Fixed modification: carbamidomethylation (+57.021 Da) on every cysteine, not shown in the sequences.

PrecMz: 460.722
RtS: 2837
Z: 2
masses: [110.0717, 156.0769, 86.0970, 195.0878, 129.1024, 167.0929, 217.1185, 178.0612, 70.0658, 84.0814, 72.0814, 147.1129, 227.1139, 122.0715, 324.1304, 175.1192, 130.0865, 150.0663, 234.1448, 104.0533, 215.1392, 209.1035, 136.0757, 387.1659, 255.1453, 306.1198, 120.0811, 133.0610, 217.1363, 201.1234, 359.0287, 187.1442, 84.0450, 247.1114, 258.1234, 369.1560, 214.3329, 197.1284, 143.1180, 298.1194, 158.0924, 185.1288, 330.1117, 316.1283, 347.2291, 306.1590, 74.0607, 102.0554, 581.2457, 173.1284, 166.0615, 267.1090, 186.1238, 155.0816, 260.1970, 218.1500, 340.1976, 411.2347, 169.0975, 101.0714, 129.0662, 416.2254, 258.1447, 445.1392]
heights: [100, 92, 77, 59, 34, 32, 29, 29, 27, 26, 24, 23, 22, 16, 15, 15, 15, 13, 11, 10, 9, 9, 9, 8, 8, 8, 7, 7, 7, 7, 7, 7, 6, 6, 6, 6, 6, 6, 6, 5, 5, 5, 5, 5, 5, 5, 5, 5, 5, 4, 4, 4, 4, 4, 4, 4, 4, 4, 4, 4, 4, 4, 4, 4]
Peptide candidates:
1. GHEWALAH (99%)
Formula: C42H57N13O11
Calculated monoisotopic mass: 919.4300 Da
Explained intensity: 52%
Cleavages seen: 6 of 7
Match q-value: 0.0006
Neutral mass: 919.429 Da
Cleavage: one end was not made by the enzyme
Fragment matches: 156.0769 y1 +H, 227.1139 y2 +A, 340.1976 y3 +L, 411.2347 y4 +A, 195.0878 b2 +GH, 324.1304 b3 +E, 581.2457 b5 +WA, 209.1035 y2-H2O, 306.1198 b3-H2O, 167.0929 a2, 185.1288 internal AL, 258.1234 internal WA, 267.1090 internal HE, 298.1194 internal EW-H2O, 316.1283 internal EW, 369.1560 internal EWA-H2O, 387.1659 internal EWA, 84.0450 E-H2O immonium, 86.0970 L/I immonium, 102.0554 E immonium, 110.0717 H immonium

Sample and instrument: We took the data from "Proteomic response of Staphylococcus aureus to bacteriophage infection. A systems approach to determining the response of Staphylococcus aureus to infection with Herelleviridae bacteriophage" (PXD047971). Derived from Staphylococcus aureus. Sample conditions: strain: SA191REV (sequence type 239); material: cells; medium: LB. Proteins were digested with trypsin. What were the spectra measured on? Q Exactive HF.